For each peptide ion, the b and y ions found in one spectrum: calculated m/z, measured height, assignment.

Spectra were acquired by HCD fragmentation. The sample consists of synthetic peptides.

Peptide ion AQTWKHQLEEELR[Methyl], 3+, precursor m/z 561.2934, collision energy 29
189.135	4	y1
200.103	24	b2
301.151	5	b3
302.219	13	y2
431.261	5	y3
440.725	10	b7^2
465.748	1	y7^2
497.267	5	b8^2
534.278	21	y8^2
560.304	14	y4
561.788	5	b9^2
598.325	20	y9^2
689.346	28	y5
690.831	1	b11^2
691.365	26	y10^2
741.889	100	y11^2
752.384	2	b6
802.430	22	y6
880.442	1	b7
930.489	9	y7
1067.548	17	y8
1195.643	2	y9

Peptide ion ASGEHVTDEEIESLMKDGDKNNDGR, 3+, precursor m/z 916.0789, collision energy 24
232.140	50	y2
581.268	50	b6
1083.484	100	y19^2
1133.019	100	y20^2

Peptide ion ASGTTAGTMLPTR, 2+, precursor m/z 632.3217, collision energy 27
159.076	8	b2
175.119	2	y1
216.098	2	b3
317.146	13	b4
373.219	46	y3
418.193	6	b5
474.253	3	y9^2
486.303	19	y4
489.230	8	b6
524.776	1	y10^2
546.252	1	b7
596.803	3	y12^2
617.344	22	y5
647.299	1	b8
718.392	19	y6
775.413	100	y7
778.340	2	b9
846.450	60	y8
891.424	3	b10
947.498	48	y9
1048.546	4	y10
1105.567	9	y11

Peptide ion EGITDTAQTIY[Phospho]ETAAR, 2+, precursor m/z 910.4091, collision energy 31
175.119	22	y1
187.071	26	b2
246.156	10	y2
300.155	19	b3
317.193	15	y3
401.203	9	b4
418.241	18	y4
516.230	7	b5
547.283	17	y5
617.278	3	b6
688.315	5	b7
790.313	61	y6
816.373	3	b8
903.397	46	y7
1004.445	100	y8
1132.503	11	y9
1203.541	57	y10
1304.588	34	y11
1402.577	8	b12
1419.615	23	y12
1520.663	14	y13

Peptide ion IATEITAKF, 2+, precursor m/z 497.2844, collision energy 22
166.086	33	y1
185.128	51	b2
286.176	8	b3
294.181	7	y2
365.218	5	y3
405.224	18	y7^2
414.745	9	b8^2
415.219	7	b4
466.266	18	y4
528.303	5	b5
579.350	18	y5
629.350	3	b6
700.388	7	b7
708.393	15	y6
809.440	100	y7
828.483	10	b8
880.477	39	y8

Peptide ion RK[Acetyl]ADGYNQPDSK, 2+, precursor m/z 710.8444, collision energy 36
147.113	18	y1
234.145	100	y2
327.214	5	b2
349.172	17	y3
398.251	8	b3
424.206	6	b7^2
446.225	80	y4
488.236	8	b8^2
513.278	73	b4
570.299	29	b5
637.792	2	b11^2
688.326	8	y6
733.363	45	b6
847.406	61	b7
908.411	7	y8
975.464	82	b8
1187.544	49	b10
1274.576	5	b11

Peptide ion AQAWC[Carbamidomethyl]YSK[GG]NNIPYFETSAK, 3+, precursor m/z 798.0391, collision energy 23
147.113	1	y1
200.103	13	b2
271.140	10	b3
406.230	1	y4
457.219	4	b4
471.732	19	y8^2
528.274	2	y9^2
535.272	2	y5
612.267	3	b9^2
617.250	3	b5
669.288	12	b10^2
682.341	4	y6
725.830	26	b11^2
774.357	3	b12^2
780.313	5	b6
806.902	3	y13^2
845.404	4	y7
867.345	1	b7
888.434	4	y14^2
942.457	100	y8
968.449	8	y15^2
1055.541	5	y9
1061.489	12	y16^2
1097.007	20	y17^2
1109.483	2	b8
1169.584	2	y10
1223.526	2	b9
1283.627	1	y11
1337.569	2	b10
1450.653	5	b11

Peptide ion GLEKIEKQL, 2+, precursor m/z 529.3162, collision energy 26
132.102	6	y1
171.113	40	b2
260.160	33	y2
300.155	14	b3
379.742	10	y6^2
388.255	24	y3
399.740	4	b7^2
428.250	12	b4
444.263	37	y7^2
463.769	100	b8^2
500.806	9	y8^2
517.298	25	y4
541.334	44	b5
630.382	32	y5
670.377	50	b6
758.477	32	y6
798.472	91	b7
887.520	31	y7
926.531	5	b8

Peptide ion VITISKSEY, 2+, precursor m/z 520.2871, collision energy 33
182.081	21	y1
213.160	75	b2
314.207	18	b3
398.156	6	y3
526.251	34	y4
613.283	100	y5
726.367	26	y6
827.415	98	y7
858.493	2	b8
940.499	6	y8

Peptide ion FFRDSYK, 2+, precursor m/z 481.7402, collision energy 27
147.113	84	y1
295.144	4	b2
310.176	13	y2
327.156	3	b5^2
397.208	55	y3
408.206	9	y6^2
451.245	7	b3
512.235	5	y4
566.272	66	b4
653.304	31	b5
668.336	12	y5
815.405	13	y6
816.367	100	b6

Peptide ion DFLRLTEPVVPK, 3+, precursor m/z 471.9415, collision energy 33
147.113	17	y1
244.166	100	y2
263.103	12	b2
266.648	3	b4^2
270.181	40	y5^2
343.234	18	y3
373.713	2	b6^2
442.302	6	y4
519.819	3	y9^2
532.288	9	b4
539.355	27	y5
576.361	21	y10^2
645.372	4	b5
746.420	6	b6
769.445	1	y7
875.462	11	b7

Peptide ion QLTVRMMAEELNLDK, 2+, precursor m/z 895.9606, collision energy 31
147.113	53	y1
242.150	16	b2
262.140	100	y2
375.224	58	y3
489.267	47	y4
595.289	37	b10^2
602.351	26	y5
729.408	11	b6
731.393	16	y6
860.436	21	y7
931.485	21	b8
1060.528	32	b9
1189.570	89	b10
1302.654	37	b11
1416.697	37	b12
1529.781	16	b13
1644.808	21	b14